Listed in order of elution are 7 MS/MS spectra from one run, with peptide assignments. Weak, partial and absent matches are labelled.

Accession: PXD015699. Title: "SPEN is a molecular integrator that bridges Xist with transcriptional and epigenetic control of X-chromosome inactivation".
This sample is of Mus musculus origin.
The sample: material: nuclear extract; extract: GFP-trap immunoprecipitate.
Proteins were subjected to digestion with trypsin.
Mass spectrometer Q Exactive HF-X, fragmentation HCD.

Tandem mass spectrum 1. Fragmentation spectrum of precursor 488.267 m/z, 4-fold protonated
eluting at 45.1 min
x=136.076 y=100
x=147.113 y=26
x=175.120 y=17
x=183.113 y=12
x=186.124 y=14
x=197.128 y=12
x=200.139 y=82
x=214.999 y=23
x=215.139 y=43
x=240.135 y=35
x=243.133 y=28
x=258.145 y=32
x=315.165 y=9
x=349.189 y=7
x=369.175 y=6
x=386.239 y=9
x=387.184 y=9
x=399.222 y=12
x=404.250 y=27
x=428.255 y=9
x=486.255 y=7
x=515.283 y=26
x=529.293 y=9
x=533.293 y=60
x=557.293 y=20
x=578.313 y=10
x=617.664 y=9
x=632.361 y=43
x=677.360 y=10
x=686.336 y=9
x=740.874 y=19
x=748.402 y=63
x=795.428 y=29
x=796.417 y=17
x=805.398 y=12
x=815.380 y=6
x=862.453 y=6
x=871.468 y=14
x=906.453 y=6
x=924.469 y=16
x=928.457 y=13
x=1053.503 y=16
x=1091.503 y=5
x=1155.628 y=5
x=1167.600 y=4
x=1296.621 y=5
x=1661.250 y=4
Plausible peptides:
#1 VKLEGKELEEYVEKEK (99%)
Measured neutral mass: 1949.039 Da | Stretches of unproven order: K2-L3, G5-L8, K14-E15
Assigned peaks:
x=136.076 y=100 "imm Y"
x=147.113 y=26 "y1"
x=175.120 y=17 "unassigned"
x=183.113 y=12 "unassigned"
x=186.124 y=14 "internal GK"
x=197.128 y=12 "unassigned"
x=200.139 y=82 "unassigned"
x=214.999 y=23 "unassigned"
x=215.139 y=43 "internal LE-28"
x=240.135 y=35 "unassigned"
x=243.133 y=28 "internal LE"
x=258.145 y=32 "y2-18"
x=315.165 y=9 "internal EGK"
x=349.189 y=7 "unassigned"
x=369.175 y=6 "internal EKE-18"
x=386.239 y=9 "y3-18"
x=387.184 y=9 "internal EKE"
x=399.222 y=12 "unassigned"
x=404.250 y=27 "y3"
x=428.255 y=9 "unassigned"
x=486.255 y=7 "internal VEKE"
x=515.283 y=26 "y4-18"
x=529.293 y=9 "unassigned"
x=533.293 y=60 "y4"
x=557.293 y=20 "unassigned"
x=578.313 y=10 "b10^2"
x=617.664 y=9 "y15^3"
x=632.361 y=43 "y5"
x=677.360 y=10 "unassigned"
x=686.336 y=9 "unassigned"
x=740.874 y=19 "y12^2"
x=748.402 y=63 "unassigned"
x=795.428 y=29 "y6"
x=796.417 y=17 "unassigned"
x=805.398 y=12 "y13^2"
x=815.380 y=6 "unassigned"
x=862.453 y=6 "unassigned"
x=871.468 y=14 "unassigned"
x=906.453 y=6 "y7-18"
x=924.469 y=16 "y7"
x=928.457 y=13 "unassigned"
x=1053.503 y=16 "y8"
x=1091.503 y=5 "unassigned"
x=1155.628 y=5 "b10"
x=1167.600 y=4 "unassigned"
x=1296.621 y=5 "unassigned"
x=1661.250 y=4 "unassigned"

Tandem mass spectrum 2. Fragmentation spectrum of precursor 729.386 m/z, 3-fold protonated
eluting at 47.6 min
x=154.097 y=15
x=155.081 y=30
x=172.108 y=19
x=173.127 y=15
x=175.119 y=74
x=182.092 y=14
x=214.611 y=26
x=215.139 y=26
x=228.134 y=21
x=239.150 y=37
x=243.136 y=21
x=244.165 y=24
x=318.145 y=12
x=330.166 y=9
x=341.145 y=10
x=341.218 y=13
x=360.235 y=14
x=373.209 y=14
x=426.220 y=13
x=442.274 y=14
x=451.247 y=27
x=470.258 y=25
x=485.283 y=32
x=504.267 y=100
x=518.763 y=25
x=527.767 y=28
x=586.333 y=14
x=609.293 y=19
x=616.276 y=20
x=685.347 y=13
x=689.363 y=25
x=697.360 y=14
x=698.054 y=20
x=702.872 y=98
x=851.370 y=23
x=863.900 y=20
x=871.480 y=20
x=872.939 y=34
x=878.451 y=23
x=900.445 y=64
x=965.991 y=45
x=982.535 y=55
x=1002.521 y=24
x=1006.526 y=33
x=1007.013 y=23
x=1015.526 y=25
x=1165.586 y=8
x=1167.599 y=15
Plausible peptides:
#1 VRVSPQDANSLMANGTLTRR (90%)
Measured neutral mass: 2185.136 Da | Stretches of unproven order: V1-R2, V3-S4, P5-D7, A8-S10, L11-A13, N14-R19
Assigned peaks:
x=154.097 y=15 "unassigned"
x=155.081 y=30 "unassigned"
x=172.108 y=19 "unassigned"
x=173.127 y=15 "unassigned"
x=175.119 y=74 "y1"
x=182.092 y=14 "unassigned"
x=214.611 y=26 "unassigned"
x=215.139 y=26 "unassigned"
x=228.134 y=21 "unassigned"
x=239.150 y=37 "b2-17"
x=243.136 y=21 "unassigned"
x=244.165 y=24 "unassigned"
x=318.145 y=12 "unassigned"
x=330.166 y=9 "unassigned"
x=341.145 y=10 "internal PQD"
x=341.218 y=13 "unassigned"
x=360.235 y=14 "unassigned"
x=373.209 y=14 "internal GTLT"
x=426.220 y=13 "unassigned"
x=442.274 y=14 "b4"
x=451.247 y=27 "unassigned"
x=470.258 y=25 "unassigned"
x=485.283 y=32 "unassigned"
x=504.267 y=100 "unassigned"
x=518.763 y=25 "b10-18^2"
x=527.767 y=28 "b10^2"
x=586.333 y=14 "unassigned"
x=609.293 y=19 "unassigned"
x=616.276 y=20 "unassigned"
x=685.347 y=13 "b13^2"
x=689.363 y=25 "unassigned"
x=697.360 y=14 "unassigned"
x=698.054 y=20 "unassigned"
x=702.872 y=98 "y13^2"
x=851.370 y=23 "unassigned"
x=863.900 y=20 "unassigned"
x=871.480 y=20 "y8-17"
x=872.939 y=34 "y16^2"
x=878.451 y=23 "unassigned"
x=900.445 y=64 "unassigned"
x=965.991 y=45 "y18^2"
x=982.535 y=55 "unassigned"
x=1002.521 y=24 "y9-17"
x=1006.526 y=33 "b19^2"
x=1007.013 y=23 "unassigned"
x=1015.526 y=25 "unassigned"
x=1165.586 y=8 "unassigned"
x=1167.599 y=15 "unassigned"

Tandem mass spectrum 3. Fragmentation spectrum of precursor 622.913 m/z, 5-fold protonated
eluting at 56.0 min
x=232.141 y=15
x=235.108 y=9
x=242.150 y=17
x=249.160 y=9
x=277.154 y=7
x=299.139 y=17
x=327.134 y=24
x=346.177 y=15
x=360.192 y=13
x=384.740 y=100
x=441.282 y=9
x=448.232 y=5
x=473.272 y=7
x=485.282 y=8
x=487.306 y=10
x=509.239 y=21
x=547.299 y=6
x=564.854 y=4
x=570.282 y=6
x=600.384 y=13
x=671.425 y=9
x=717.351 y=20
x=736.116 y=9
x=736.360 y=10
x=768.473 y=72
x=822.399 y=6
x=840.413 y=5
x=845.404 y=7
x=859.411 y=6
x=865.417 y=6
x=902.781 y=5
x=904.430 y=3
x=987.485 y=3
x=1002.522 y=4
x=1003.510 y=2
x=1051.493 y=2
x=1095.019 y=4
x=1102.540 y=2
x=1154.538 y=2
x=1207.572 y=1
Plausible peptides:
#1 GIAYIEFKSEADAEKNLEEKQGAEIDGR (90%)
Measured neutral mass: 3109.529 Da | Stretches of unproven order: G1-A3, I5-K8, E10-E18, E19-K20, G22-D26, G27-R28
Assigned peaks:
x=232.141 y=15 "y2"
x=235.108 y=9 "unassigned"
x=242.150 y=17 "b3"
x=249.160 y=9 "unassigned"
x=277.154 y=7 "unassigned"
x=299.139 y=17 "unassigned"
x=327.134 y=24 "unassigned"
x=346.177 y=15 "unassigned"
x=360.192 y=13 "unassigned"
x=384.740 y=100 "unassigned"
x=441.282 y=9 "unassigned"
x=448.232 y=5 "unassigned"
x=473.272 y=7 "unassigned"
x=485.282 y=8 "unassigned"
x=487.306 y=10 "unassigned"
x=509.239 y=21 "unassigned"
x=547.299 y=6 "unassigned"
x=564.854 y=4 "unassigned"
x=570.282 y=6 "unassigned"
x=600.384 y=13 "unassigned"
x=671.425 y=9 "unassigned"
x=717.351 y=20 "y7"
x=736.116 y=9 "unassigned"
x=736.360 y=10 "unassigned"
x=768.473 y=72 "unassigned"
x=822.399 y=6 "unassigned"
x=840.413 y=5 "unassigned"
x=845.404 y=7 "y8"
x=859.411 y=6 "unassigned"
x=865.417 y=6 "unassigned"
x=902.781 y=5 "y24^3"
x=904.430 y=3 "unassigned"
x=987.485 y=3 "unassigned"
x=1002.522 y=4 "unassigned"
x=1003.510 y=2 "unassigned"
x=1051.493 y=2 "y19^2"
x=1095.019 y=4 "y20^2"
x=1102.540 y=2 "y10"
x=1154.538 y=2 "unassigned"
x=1207.572 y=1 "unassigned"

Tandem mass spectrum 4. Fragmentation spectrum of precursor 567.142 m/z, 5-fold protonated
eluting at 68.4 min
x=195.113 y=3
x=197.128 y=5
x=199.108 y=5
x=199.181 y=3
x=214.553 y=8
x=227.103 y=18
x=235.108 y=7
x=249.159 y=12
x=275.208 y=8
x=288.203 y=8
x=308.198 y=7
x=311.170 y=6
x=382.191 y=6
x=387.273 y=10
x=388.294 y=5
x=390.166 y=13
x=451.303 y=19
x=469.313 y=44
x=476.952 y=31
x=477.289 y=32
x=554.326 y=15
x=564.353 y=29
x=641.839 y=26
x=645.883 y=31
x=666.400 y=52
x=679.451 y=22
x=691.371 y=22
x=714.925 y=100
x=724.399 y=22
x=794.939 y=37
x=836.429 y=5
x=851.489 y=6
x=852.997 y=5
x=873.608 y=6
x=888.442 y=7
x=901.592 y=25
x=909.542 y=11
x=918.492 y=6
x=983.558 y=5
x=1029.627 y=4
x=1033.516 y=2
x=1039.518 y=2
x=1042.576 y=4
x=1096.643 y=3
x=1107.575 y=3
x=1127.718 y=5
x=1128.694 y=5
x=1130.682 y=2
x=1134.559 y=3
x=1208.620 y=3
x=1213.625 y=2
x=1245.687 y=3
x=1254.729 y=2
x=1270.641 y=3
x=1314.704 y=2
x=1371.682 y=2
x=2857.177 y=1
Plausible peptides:
#1 RKVPIPPIPEYLPPVNLIHRDVLR (90%)
Measured neutral mass: 2830.674 Da | Stretches of unproven order: R1-I8, P9-E10, P14-D21, L23-R24
Assigned peaks:
x=195.113 y=3 "internal PP"
x=197.128 y=5 "internal VP"
x=199.108 y=5 "internal PE-28"
x=199.181 y=3 "unassigned"
x=214.553 y=8 "unassigned"
x=227.103 y=18 "internal PE"
x=235.108 y=7 "unassigned"
x=249.159 y=12 "unassigned"
x=275.208 y=8 "unassigned"
x=288.203 y=8 "y2"
x=308.198 y=7 "internal PIP"
x=311.170 y=6 "internal PVN"
x=382.191 y=6 "unassigned"
x=387.273 y=10 "y3"
x=388.294 y=5 "unassigned"
x=390.166 y=13 "internal PEY"
x=451.303 y=19 "b8^2"
x=469.313 y=44 "unassigned"
x=476.952 y=31 "y12^3"
x=477.289 y=32 "y12^3 M+1"
x=554.326 y=15 "unassigned"
x=564.353 y=29 "b10^2"
x=641.839 y=26 "unassigned"
x=645.883 y=31 "b11^2"
x=666.400 y=52 "y11^2"
x=679.451 y=22 "unassigned"
x=691.371 y=22 "unassigned"
x=714.925 y=100 "y12^2"
x=724.399 y=22 "unassigned"
x=794.939 y=37 "unassigned"
x=836.429 y=5 "unassigned"
x=851.489 y=6 "unassigned"
x=852.997 y=5 "y14^2"
x=873.608 y=6 "a8"
x=888.442 y=7 "unassigned"
x=901.592 y=25 "b8"
x=909.542 y=11 "unassigned"
x=918.492 y=6 "unassigned"
x=983.558 y=5 "unassigned"
x=1029.627 y=4 "unassigned"
x=1033.516 y=2 "unassigned"
x=1039.518 y=2 "unassigned"
x=1042.576 y=4 "unassigned"
x=1096.643 y=3 "unassigned"
x=1107.575 y=3 "unassigned"
x=1127.718 y=5 "unassigned"
x=1128.694 y=5 "unassigned"
x=1130.682 y=2 "unassigned"
x=1134.559 y=3 "unassigned"
x=1208.620 y=3 "unassigned"
x=1213.625 y=2 "unassigned"
x=1245.687 y=3 "unassigned"
x=1254.729 y=2 "unassigned"
x=1270.641 y=3 "unassigned"
x=1314.704 y=2 "unassigned"
x=1371.682 y=2 "unassigned"
x=2857.177 y=1 "unassigned"
Probable co-eluting peptide: KGLIGPLTELDTKDVDALLKK, 4+, precursor 567.59. Ions: 275.208 (y2) | 388.294 (y3) | 469.313 (b5) | 679.451 (b7) | 909.542 (b9) | 1029.627 (y9) | 1130.682 (y10)

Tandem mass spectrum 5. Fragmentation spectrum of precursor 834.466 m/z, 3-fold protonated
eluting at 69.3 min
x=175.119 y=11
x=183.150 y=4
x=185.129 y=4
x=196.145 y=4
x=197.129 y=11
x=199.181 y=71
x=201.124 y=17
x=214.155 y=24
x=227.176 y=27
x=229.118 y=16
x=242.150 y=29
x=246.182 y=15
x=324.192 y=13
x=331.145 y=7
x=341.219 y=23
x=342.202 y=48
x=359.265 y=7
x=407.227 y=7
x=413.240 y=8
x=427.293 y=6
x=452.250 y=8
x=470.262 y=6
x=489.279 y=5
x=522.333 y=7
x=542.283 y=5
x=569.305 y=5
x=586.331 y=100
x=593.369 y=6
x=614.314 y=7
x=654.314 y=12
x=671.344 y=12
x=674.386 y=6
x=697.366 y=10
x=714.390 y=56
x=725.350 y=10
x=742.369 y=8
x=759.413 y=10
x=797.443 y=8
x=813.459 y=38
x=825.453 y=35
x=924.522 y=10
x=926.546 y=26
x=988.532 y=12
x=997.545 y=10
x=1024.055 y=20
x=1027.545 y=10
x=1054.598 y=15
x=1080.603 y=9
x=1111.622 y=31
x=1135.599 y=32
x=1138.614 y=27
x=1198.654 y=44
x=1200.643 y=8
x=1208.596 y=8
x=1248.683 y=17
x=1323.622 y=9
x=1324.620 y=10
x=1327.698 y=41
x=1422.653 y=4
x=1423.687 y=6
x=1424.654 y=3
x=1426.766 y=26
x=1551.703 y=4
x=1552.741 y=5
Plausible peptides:
#1 LLDIAEKENVKIGNEEIAYLVK (90%)
Measured neutral mass: 2500.376 Da | Stretches of unproven order: E6-K11, G13-I17, V21-K22
Assigned peaks:
x=175.119 y=11 "unassigned"
x=183.150 y=4 "unassigned"
x=185.129 y=4 "unassigned"
x=196.145 y=4 "unassigned"
x=197.129 y=11 "unassigned"
x=199.181 y=71 "a2"
x=201.124 y=17 "unassigned"
x=214.155 y=24 "unassigned"
x=227.176 y=27 "b2"
x=229.118 y=16 "unassigned"
x=242.150 y=29 "unassigned"
x=246.182 y=15 "y2"
x=324.192 y=13 "b3-18"
x=331.145 y=7 "unassigned"
x=341.219 y=23 "unassigned"
x=342.202 y=48 "b3"
x=359.265 y=7 "y3"
x=407.227 y=7 "unassigned"
x=413.240 y=8 "internal LDIA"
x=427.293 y=6 "unassigned"
x=452.250 y=8 "unassigned"
x=470.262 y=6 "unassigned"
x=489.279 y=5 "unassigned"
x=522.333 y=7 "y4"
x=542.283 y=5 "unassigned"
x=569.305 y=5 "unassigned"
x=586.331 y=100 "unassigned"
x=593.369 y=6 "y5"
x=614.314 y=7 "unassigned"
x=654.314 y=12 "unassigned"
x=671.344 y=12 "unassigned"
x=674.386 y=6 "unassigned"
x=697.366 y=10 "unassigned"
x=714.390 y=56 "unassigned"
x=725.350 y=10 "unassigned"
x=742.369 y=8 "unassigned"
x=759.413 y=10 "unassigned"
x=797.443 y=8 "unassigned"
x=813.459 y=38 "unassigned"
x=825.453 y=35 "unassigned"
x=924.522 y=10 "unassigned"
x=926.546 y=26 "unassigned"
x=988.532 y=12 "y17^2"
x=997.545 y=10 "unassigned"
x=1024.055 y=20 "y18^2"
x=1027.545 y=10 "unassigned"
x=1054.598 y=15 "unassigned"
x=1080.603 y=9 "y19^2"
x=1111.622 y=31 "unassigned"
x=1135.599 y=32 "y10"
x=1138.614 y=27 "unassigned"
x=1198.654 y=44 "unassigned"
x=1200.643 y=8 "unassigned"
x=1208.596 y=8 "unassigned"
x=1248.683 y=17 "y11"
x=1323.622 y=9 "unassigned"
x=1324.620 y=10 "unassigned"
x=1327.698 y=41 "unassigned"
x=1422.653 y=4 "unassigned"
x=1423.687 y=6 "unassigned"
x=1424.654 y=3 "unassigned"
x=1426.766 y=26 "unassigned"
x=1551.703 y=4 "unassigned"
x=1552.741 y=5 "unassigned"

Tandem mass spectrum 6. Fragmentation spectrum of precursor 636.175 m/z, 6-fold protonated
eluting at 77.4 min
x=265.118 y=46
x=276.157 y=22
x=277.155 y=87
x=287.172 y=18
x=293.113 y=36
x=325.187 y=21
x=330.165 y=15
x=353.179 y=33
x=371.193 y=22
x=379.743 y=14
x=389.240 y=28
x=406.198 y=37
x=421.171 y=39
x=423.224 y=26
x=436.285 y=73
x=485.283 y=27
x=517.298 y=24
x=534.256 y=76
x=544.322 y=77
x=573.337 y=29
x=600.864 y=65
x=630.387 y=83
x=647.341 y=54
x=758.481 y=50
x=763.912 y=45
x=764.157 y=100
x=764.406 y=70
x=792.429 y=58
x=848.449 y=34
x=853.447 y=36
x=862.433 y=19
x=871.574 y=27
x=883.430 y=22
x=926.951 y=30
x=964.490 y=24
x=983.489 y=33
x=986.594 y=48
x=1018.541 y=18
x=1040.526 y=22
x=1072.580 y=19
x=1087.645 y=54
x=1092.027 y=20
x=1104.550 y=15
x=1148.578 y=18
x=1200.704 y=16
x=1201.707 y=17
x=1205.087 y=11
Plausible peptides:
#1 LYEQILAENEKLKAQLHDTNMELTDLKLQLEK (90%)
Measured neutral mass: 3811.006 Da | Stretches of unproven order: L1-Y2, L6-L16, H17-E22, E31-K32
Assigned peaks:
x=265.118 y=46 "internal YE-28"
x=276.157 y=22 "y2"
x=277.155 y=87 "b2"
x=287.172 y=18 "unassigned"
x=293.113 y=36 "internal YE"
x=325.187 y=21 "unassigned"
x=330.165 y=15 "internal LTD"
x=353.179 y=33 "unassigned"
x=371.193 y=22 "internal EQI"
x=379.743 y=14 "y6^2"
x=389.240 y=28 "y3"
x=406.198 y=37 "b3"
x=421.171 y=39 "internal YEQ"
x=423.224 y=26 "unassigned"
x=436.285 y=73 "y7^2"
x=485.283 y=27 "y8-17^2"
x=517.298 y=24 "y4"
x=534.256 y=76 "b4"
x=544.322 y=77 "y9^2"
x=573.337 y=29 "unassigned"
x=600.864 y=65 "y10^2"
x=630.387 y=83 "y5"
x=647.341 y=54 "b5"
x=758.481 y=50 "y6"
x=763.912 y=45 "unassigned"
x=764.157 y=100 "unassigned"
x=764.406 y=70 "unassigned"
x=792.429 y=58 "unassigned"
x=848.449 y=34 "unassigned"
x=853.447 y=36 "unassigned"
x=862.433 y=19 "unassigned"
x=871.574 y=27 "y7"
x=883.430 y=22 "unassigned"
x=926.951 y=30 "unassigned"
x=964.490 y=24 "y16^2"
x=983.489 y=33 "unassigned"
x=986.594 y=48 "y8"
x=1018.541 y=18 "unassigned"
x=1040.526 y=22 "unassigned"
x=1072.580 y=19 "unassigned"
x=1087.645 y=54 "y9"
x=1092.027 y=20 "unassigned"
x=1104.550 y=15 "unassigned"
x=1148.578 y=18 "unassigned"
x=1200.704 y=16 "unassigned"
x=1201.707 y=17 "unassigned"
x=1205.087 y=11 "unassigned"

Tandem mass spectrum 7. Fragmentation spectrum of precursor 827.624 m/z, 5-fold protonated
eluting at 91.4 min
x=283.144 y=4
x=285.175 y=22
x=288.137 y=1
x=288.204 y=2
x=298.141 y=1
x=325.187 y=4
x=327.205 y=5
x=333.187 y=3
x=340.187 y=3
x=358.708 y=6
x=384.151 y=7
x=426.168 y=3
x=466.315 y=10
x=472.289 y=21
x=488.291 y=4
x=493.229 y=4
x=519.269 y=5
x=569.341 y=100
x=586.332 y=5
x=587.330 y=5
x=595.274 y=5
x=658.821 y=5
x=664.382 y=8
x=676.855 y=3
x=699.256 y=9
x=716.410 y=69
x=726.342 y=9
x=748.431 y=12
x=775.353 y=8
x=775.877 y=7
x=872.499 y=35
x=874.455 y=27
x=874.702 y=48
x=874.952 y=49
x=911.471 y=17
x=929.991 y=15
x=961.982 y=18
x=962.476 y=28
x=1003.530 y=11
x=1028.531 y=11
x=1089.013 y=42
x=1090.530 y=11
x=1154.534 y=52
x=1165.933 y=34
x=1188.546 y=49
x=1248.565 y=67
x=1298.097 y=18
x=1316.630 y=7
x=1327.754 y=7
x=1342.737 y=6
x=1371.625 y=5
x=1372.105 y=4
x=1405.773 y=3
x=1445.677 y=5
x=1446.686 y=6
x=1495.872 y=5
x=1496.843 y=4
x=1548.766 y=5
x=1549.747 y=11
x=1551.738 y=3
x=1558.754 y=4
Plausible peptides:
#1 TLYDFPGNDAEDLPFKKGELLVIIEKPEEQWWSAR (60%)
Measured neutral mass: 4133.084 Da
Assigned peaks:
x=283.144 y=4 "unassigned"
x=285.175 y=22 "unassigned"
x=288.137 y=1 "unassigned"
x=288.204 y=2 "unassigned"
x=298.141 y=1 "unassigned"
x=325.187 y=4 "unassigned"
x=327.205 y=5 "unassigned"
x=333.187 y=3 "y3"
x=340.187 y=3 "unassigned"
x=358.708 y=6 "unassigned"
x=384.151 y=7 "unassigned"
x=426.168 y=3 "unassigned"
x=466.315 y=10 "unassigned"
x=472.289 y=21 "unassigned"
x=488.291 y=4 "unassigned"
x=493.229 y=4 "b4"
x=519.269 y=5 "y4"
x=569.341 y=100 "unassigned"
x=586.332 y=5 "unassigned"
x=587.330 y=5 "unassigned"
x=595.274 y=5 "unassigned"
x=658.821 y=5 "y10^2"
x=664.382 y=8 "unassigned"
x=676.855 y=3 "unassigned"
x=699.256 y=9 "unassigned"
x=716.410 y=69 "unassigned"
x=726.342 y=9 "unassigned"
x=748.431 y=12 "unassigned"
x=775.353 y=8 "unassigned"
x=775.877 y=7 "unassigned"
x=872.499 y=35 "unassigned"
x=874.455 y=27 "unassigned"
x=874.702 y=48 "unassigned"
x=874.952 y=49 "unassigned"
x=911.471 y=17 "unassigned"
x=929.991 y=15 "unassigned"
x=961.982 y=18 "unassigned"
x=962.476 y=28 "unassigned"
x=1003.530 y=11 "unassigned"
x=1028.531 y=11 "unassigned"
x=1089.013 y=42 "unassigned"
x=1090.530 y=11 "unassigned"
x=1154.534 y=52 "unassigned"
x=1165.933 y=34 "unassigned"
x=1188.546 y=49 "y9"
x=1248.565 y=67 "unassigned"
x=1298.097 y=18 "unassigned"
x=1316.630 y=7 "y10"
x=1327.754 y=7 "unassigned"
x=1342.737 y=6 "unassigned"
x=1371.625 y=5 "unassigned"
x=1372.105 y=4 "unassigned"
x=1405.773 y=3 "unassigned"
x=1445.677 y=5 "y11"
x=1446.686 y=6 "y11 M+1"
x=1495.872 y=5 "unassigned"
x=1496.843 y=4 "unassigned"
x=1548.766 y=5 "unassigned"
x=1549.747 y=11 "unassigned"
x=1551.738 y=3 "unassigned"
x=1558.754 y=4 "y12"